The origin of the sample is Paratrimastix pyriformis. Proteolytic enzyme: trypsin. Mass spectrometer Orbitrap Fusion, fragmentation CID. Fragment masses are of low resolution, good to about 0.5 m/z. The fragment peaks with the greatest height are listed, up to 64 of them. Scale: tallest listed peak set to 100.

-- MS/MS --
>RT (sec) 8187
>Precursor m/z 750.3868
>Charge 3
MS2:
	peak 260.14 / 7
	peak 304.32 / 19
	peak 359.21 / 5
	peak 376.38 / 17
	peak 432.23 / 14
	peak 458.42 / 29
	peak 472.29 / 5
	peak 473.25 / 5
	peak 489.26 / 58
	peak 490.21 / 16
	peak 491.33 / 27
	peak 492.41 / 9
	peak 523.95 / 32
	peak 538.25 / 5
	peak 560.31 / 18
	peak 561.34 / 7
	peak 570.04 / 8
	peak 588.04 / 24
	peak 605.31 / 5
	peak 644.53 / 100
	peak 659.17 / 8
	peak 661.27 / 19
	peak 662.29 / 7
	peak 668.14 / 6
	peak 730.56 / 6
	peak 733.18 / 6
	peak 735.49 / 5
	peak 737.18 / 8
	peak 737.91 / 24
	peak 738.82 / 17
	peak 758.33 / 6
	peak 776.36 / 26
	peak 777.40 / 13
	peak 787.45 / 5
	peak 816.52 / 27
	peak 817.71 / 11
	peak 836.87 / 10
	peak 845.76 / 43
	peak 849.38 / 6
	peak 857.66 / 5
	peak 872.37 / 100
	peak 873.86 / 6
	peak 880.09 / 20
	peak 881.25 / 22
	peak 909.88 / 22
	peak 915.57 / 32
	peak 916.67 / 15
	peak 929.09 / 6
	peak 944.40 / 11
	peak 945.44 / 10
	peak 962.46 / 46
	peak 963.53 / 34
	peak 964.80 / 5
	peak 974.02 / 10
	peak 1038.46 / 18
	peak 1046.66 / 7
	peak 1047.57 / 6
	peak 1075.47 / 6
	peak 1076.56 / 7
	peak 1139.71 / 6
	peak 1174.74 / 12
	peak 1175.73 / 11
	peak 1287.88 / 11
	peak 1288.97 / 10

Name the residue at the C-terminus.
Arginine, written R.

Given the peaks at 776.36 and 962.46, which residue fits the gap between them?
The observed gap, 186.10, agrees with the residue mass of tryptophan (W), 186.08.

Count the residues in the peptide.
18 residues in total.

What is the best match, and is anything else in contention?
1) [TMT6plex]-VGETTVVMQIWDTAGQER: firm, 99%

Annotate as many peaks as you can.
ion	m/z
b10++	644.53
y4	489.26
y8	962.46
b13++	845.76
y8 M+1	963.53
b8++	523.95
b7	915.57
b7++	458.42
b6	816.52
y7	776.36
b9++	588.04
b14++	881.25
b15++	909.88
y2	304.32
y6	661.27
y5	560.31
b17++	1038.46
y4 M+1	490.21
b7 M+1	916.67
y3	432.23
y7 M+1	777.40
b9	1174.74
b10	1287.88
b9 M+1	1175.73
y8-H2O	944.40
b10 M+1	1288.97
b8	1046.66
y6 M+1	662.29
y5 M+1	561.34
b8 M+1	1047.57
y9	1075.47
y11++	668.14
y4-NH3	472.29
y9++	538.25